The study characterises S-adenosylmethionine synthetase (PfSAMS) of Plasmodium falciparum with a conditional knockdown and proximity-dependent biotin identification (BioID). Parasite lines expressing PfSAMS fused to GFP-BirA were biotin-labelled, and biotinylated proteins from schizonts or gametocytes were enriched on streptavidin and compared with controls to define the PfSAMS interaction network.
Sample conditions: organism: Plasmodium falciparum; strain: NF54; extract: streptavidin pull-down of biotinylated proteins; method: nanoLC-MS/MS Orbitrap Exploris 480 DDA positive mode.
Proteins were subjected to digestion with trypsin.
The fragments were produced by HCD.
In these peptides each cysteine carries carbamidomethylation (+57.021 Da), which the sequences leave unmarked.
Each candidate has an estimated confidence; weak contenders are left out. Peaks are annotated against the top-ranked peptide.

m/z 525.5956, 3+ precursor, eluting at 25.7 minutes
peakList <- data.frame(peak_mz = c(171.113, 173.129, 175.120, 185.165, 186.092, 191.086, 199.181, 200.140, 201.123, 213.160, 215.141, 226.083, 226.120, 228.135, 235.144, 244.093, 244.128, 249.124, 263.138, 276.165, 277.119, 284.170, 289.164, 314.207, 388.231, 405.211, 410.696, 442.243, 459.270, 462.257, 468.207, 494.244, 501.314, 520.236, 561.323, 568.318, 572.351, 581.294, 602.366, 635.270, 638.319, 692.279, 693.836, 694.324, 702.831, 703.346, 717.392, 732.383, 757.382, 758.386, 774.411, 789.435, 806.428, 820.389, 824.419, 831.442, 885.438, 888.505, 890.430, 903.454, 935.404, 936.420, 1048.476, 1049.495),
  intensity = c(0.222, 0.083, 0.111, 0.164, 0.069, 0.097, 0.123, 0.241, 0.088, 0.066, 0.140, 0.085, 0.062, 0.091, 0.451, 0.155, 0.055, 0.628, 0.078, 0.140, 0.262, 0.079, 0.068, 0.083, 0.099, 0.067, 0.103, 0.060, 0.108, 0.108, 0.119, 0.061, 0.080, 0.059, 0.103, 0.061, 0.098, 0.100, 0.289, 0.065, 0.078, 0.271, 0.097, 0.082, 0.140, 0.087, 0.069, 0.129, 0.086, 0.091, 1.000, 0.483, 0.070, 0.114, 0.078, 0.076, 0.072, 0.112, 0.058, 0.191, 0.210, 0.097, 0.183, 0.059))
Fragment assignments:
| m/z | ion |
|---|---|
| 175.120 | y1 |
| 276.165 | y2 |
| 405.211 | y3 |
| 520.236 | y4 |
| 635.270 | y5 |
| 692.279 | y6 |
| 820.389 | y7 |
| 410.696 | y7²⁺ |
| 935.404 | y8 |
| 468.207 | y8²⁺ |
| 1048.476 | y9 |
| 581.294 | y10²⁺ |
| 638.319 | y11²⁺ |
| 702.831 | y12²⁺ |
| 171.113 | b2 |
| 442.243 | b8²⁺ |
| 693.836 | y12-H2O²⁺ |
| 694.324 | y12-NH3²⁺ |
Putative peptide: GLENILDKGDDETR - very strong, 99%
PTMs: none
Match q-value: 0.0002
Measured neutral mass: 1573.765 Da
Order taken from the database: G1-L2
Another precursor seems to contribute: FEGDTLVNR/2 at m/z 525.77, with b2 277.119, y2 289.164, y3 388.231, y4 501.314, y5 602.366, y6 717.392, y7 774.411, y8 903.454